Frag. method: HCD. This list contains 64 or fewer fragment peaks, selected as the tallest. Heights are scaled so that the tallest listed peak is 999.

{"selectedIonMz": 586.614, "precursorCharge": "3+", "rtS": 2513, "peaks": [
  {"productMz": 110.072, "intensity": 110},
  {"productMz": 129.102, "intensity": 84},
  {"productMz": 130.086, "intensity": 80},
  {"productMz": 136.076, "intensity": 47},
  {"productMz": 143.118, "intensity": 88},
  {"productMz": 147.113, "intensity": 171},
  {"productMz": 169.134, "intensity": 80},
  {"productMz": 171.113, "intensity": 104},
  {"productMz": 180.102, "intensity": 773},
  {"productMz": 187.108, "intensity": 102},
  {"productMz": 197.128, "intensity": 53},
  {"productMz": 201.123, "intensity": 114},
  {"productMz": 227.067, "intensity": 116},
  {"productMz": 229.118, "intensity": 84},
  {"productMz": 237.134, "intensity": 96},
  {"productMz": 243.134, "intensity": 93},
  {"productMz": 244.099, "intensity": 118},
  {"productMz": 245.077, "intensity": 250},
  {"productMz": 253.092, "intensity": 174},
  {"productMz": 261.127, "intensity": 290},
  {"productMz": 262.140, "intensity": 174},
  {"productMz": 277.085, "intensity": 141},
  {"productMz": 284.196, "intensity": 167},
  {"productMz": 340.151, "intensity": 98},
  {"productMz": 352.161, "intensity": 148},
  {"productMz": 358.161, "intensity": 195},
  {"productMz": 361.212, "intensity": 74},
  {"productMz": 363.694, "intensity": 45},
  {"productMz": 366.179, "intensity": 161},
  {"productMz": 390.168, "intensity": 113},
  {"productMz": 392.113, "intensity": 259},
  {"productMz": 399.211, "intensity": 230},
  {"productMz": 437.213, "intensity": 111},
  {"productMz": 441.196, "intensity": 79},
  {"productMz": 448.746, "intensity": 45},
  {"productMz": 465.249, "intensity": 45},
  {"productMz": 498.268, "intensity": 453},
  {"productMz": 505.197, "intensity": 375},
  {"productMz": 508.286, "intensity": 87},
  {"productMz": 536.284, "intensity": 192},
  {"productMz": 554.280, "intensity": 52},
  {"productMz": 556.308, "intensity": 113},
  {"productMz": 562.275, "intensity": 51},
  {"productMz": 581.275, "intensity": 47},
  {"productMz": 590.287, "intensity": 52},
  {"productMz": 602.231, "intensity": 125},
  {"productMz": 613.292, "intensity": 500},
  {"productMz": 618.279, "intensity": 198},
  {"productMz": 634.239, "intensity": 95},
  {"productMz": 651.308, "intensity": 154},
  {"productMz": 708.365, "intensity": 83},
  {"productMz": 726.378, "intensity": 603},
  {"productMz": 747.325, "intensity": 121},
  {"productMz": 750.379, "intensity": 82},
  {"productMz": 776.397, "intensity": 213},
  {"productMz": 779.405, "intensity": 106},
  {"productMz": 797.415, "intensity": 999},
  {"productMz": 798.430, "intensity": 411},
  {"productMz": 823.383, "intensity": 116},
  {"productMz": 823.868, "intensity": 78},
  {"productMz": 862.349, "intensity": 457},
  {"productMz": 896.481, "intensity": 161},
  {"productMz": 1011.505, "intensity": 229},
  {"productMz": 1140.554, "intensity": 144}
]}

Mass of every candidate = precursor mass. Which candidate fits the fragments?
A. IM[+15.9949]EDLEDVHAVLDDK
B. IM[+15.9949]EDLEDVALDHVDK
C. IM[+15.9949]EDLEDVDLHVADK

Option B: IM[+15.9949]EDLEDVALDHVDK. Count the b and y ions that match: 14 for A, 19 for B and 14 for C.

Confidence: 0.99
Peak labels: {"797.415": "y7", "726.378": "y6", "613.292": "y5", "862.349": "b7", "498.268": "y4", "505.197": "b4", "261.127": "b2", "392.113": "internal M[+15.9949]ED", "245.077": "internal ED", "399.211": "y7++", "1011.505": "y9", "618.279": "b5", "358.161": "internal EDL", "253.092": "internal DH", "262.140": "y2", "147.113": "y1", "284.196": "internal VAL", "896.481": "y8", "366.179": "internal LDH", "352.161": "internal DHV", "1140.554": "y10", "277.085": "internal M[+15.9949]E", "747.325": "b6", "227.067": "internal ED-H2O", "201.123": "internal DL-CO", "390.168": "b3", "437.213": "internal ALDH", "110.072": "imm(H)", "779.405": "y7-H2O", "171.113": "internal VA", "340.151": "internal EDL-H2O", "237.134": "internal HV", "243.134": "internal LE", "143.118": "internal VA-CO", "129.102": "y1-H2O", "229.118": "internal DL", "708.365": "y6-H2O", "130.086": "y1-NH3", "441.196": "b4-CH4SO", "361.212": "y3", "197.128": "b2-CH4SO", "554.280": "b5-CH4SO", "590.287": "a5", "363.694": "y6++", "465.249": "internal LDHV", "448.746": "y8++"}